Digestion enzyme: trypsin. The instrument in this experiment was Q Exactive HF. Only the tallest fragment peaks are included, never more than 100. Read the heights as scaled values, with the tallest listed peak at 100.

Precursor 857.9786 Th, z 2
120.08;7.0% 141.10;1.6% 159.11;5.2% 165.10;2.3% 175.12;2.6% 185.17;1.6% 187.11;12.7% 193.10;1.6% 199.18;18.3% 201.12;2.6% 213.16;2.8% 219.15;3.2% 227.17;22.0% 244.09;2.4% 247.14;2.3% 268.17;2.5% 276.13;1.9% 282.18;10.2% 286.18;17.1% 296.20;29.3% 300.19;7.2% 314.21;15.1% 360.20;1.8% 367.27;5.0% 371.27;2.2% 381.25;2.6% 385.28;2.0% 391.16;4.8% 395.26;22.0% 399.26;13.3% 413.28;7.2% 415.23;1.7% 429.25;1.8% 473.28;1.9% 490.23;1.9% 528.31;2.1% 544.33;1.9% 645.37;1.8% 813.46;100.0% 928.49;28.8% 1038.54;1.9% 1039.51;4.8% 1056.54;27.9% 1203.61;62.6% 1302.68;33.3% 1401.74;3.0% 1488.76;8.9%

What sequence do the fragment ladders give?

A neutral mass of 1713.943 Da follows from the precursor at m/z 857.9786 with charge 2+.

y ladder, read from the C-terminal end, beginning with water plus a proton (19.018):
y1 175.12: +156.10 = R
y3 360.20: +185.08 = a gap, perhaps A + N, or G + Q
y4 473.28: +113.08 = L/I
y5 544.33: +71.05 = A
y6 645.37: +101.04 = T
y8 813.46: +168.09 = a gap, perhaps A + P
y9 928.49: +115.03 = D
y10 1056.54: +128.05 = Q
y11 1203.61: +147.07 = F
y12 1302.68: +99.07 = V
y13 1401.74: +99.06 = V
y14 1488.76: +87.02 = S
From the final y ion to the full peptide (MH+): 226.19 = a gap, left open

b series (read from the N-terminus; start 1.007, a proton):
b2 227.17: +226.16 = maybe L/I + L/I
b3 314.21: +87.04 = S
b4 413.28: +99.07 = V

The steps fix <gap 226.16>SVVFQD<gap 168.09>TAL<gap 185.08>R, where a mass stands for residues that they leave open. Mass does not tell L from I, so L stands for either.

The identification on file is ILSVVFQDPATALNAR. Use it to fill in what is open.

226.16: IL, 226.168 by calculation
168.09: PA, 168.090 by calculation
185.08: NA, 185.080 by calculation
Whole peptide: calculated 1713.941 Da, measured 1713.943.

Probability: 0.99
What each peak is:
y1 +R 175.12
y3 +NA 360.20
y4 +L 473.28
y5 +A 544.33
y6 +T 645.37
y8 +PA 813.46
y9 +D 928.49
y10 +Q 1056.54
y11 +F 1203.61
y12 +V 1302.68
y13 +V 1401.74
y14 +S 1488.76
b2 +IL 227.17
b3 +S 314.21
b4 +V 413.28
y10-H2O 1038.54
y10-NH3 1039.51
b3-H2O 296.20
b4-H2O 395.26
a2 199.18
a4 385.28
int SV-CO 159.11
int SV 187.11
int LS 201.12
int VF-CO 219.15
int QD 244.09
int VF 247.14
int SVV-H2O 268.17
int FQ 276.13
int LSV-H2O 282.18
int SVV 286.18
int LSV 300.19
int FQD 391.16
int LSVV 399.26
immonium F 120.08